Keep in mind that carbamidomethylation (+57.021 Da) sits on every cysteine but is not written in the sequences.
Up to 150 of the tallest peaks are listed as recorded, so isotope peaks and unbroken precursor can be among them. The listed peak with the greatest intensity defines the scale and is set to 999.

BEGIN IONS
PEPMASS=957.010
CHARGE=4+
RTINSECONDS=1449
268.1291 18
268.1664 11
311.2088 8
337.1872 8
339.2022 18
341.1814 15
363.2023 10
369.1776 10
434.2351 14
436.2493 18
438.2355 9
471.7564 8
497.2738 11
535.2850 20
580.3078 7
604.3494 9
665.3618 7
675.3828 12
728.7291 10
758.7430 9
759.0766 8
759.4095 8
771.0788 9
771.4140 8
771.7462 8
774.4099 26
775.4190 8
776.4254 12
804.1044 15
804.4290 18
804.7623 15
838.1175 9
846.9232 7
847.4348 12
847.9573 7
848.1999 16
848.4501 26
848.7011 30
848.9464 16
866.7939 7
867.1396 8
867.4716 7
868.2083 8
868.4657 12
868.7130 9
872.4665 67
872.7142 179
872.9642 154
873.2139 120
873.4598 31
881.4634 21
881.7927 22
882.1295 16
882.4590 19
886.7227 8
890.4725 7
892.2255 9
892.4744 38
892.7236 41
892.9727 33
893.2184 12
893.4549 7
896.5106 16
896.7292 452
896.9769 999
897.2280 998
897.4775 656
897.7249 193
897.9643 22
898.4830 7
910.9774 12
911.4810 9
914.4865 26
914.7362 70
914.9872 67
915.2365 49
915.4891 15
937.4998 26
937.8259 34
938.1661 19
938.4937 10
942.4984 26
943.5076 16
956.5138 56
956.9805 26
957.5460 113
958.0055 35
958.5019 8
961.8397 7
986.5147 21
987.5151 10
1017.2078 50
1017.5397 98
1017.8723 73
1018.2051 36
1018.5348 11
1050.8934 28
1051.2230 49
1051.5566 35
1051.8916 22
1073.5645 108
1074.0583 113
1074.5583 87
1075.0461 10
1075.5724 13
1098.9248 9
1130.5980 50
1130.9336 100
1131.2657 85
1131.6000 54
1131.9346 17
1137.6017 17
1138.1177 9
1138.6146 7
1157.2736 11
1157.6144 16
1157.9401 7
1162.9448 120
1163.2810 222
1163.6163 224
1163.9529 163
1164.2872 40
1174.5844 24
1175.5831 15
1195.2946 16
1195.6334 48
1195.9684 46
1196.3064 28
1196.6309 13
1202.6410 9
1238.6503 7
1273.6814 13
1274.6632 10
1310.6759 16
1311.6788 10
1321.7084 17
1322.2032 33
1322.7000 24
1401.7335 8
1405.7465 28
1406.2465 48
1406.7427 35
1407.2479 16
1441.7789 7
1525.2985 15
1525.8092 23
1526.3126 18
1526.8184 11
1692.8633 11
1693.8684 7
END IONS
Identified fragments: y8+ = 986.5147, y10+ +TS = 1174.5844, y11+ +V = 1273.6814, y12+ +Q = 1401.7335, y15+ +PGH = 1692.8633, y15++ = 846.9232, y16++ +K = 910.9774, y19++ +PVE = 1073.5645, y20++ +K = 1137.6017, y20+++ = 758.7430, y24++ = 1321.7084, y24+++ = 881.4634, y26++ +PA = 1405.7465, y26+++ = 937.4998, y29++ +PAA = 1525.2985, y29+++ = 1017.2078, y30+++ +T = 1050.8934, y33+++ +PAA = 1130.5980, y34+++ +P = 1162.9448, y35+++ +P = 1195.2946, y35++++ = 896.7292, y36++++ +A = 914.4865, b4+ = 339.2022, b5+ +P = 436.2493, b7+ +PA = 604.3494, b8+ +A = 675.3828, b9+ +T = 776.4254, a4+ = 311.2088, y20+++ isotope = 759.0766, y20+++ 2nd isotope = 759.4095, y24+++ isotope = 881.7927, y24+++ 2nd isotope = 882.1295, y24+++ 3rd isotope = 882.4590, y35++++ isotope = 896.9769, y35++++ 2nd isotope = 897.2280, y35++++ 3rd isotope = 897.4775, y16++ isotope = 911.4810, y36++++ isotope = 914.7362, y36++++ 2nd isotope = 914.9872, y36++++ 3rd isotope = 915.2365, y26+++ isotope = 937.8259, y26+++ 2nd isotope = 938.1661, y26+++ 3rd isotope = 938.4937, y8+ isotope = 987.5151, y29+++ isotope = 1017.5397, y29+++ 2nd isotope = 1017.8723, y29+++ 3rd isotope = 1018.2051, y30+++ isotope = 1051.2230, y30+++ 2nd isotope = 1051.5566, y30+++ 3rd isotope = 1051.8916, y19++ isotope = 1074.0583, y19++ 2nd isotope = 1074.5583, y33+++ isotope = 1130.9336, y33+++ 2nd isotope = 1131.2657, y33+++ 3rd isotope = 1131.6000, y34+++ isotope = 1163.2810, y34+++ 2nd isotope = 1163.6163, y34+++ 3rd isotope = 1163.9529, y10+ isotope = 1175.5831, y35+++ isotope = 1195.6334, y35+++ 2nd isotope = 1195.9684, y35+++ 3rd isotope = 1196.3064, y24++ isotope = 1322.2032, y24++ 2nd isotope = 1322.7000, y26++ isotope = 1406.2465, y26++ 2nd isotope = 1406.7427, y26++ 3rd isotope = 1407.2479, y29++ isotope = 1525.8092, y29++ 2nd isotope = 1526.3126, y29++ 3rd isotope = 1526.8184, y15+ isotope = 1693.8684
Hits:
* VAAPPPAATPAAPAPAAEKPVEKPGHQVTSPFVGTFYR (high, 90%)
Mods: none; Molecular formula: C177H270N46O49; Intensity explained: 76%; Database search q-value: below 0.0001; Protein match: Biotin carboxyl carrier protein of acetyl-CoA carboxylase (accB, Q1D0B8); Location: 97-134; Observed mass: 3824.011 Da

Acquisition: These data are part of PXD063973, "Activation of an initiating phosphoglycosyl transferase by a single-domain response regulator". Sampled organism(s): Myxococcus xanthus DK 1622. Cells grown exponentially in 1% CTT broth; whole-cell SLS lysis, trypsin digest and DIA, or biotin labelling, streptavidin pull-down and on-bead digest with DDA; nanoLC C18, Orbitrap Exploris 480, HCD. Recorded for this sample: strain: DK1622 background; material: cells. Cleavage enzyme: trypsin. Spectra were acquired by HCD fragmentation; the instrument was Orbitrap Exploris 480.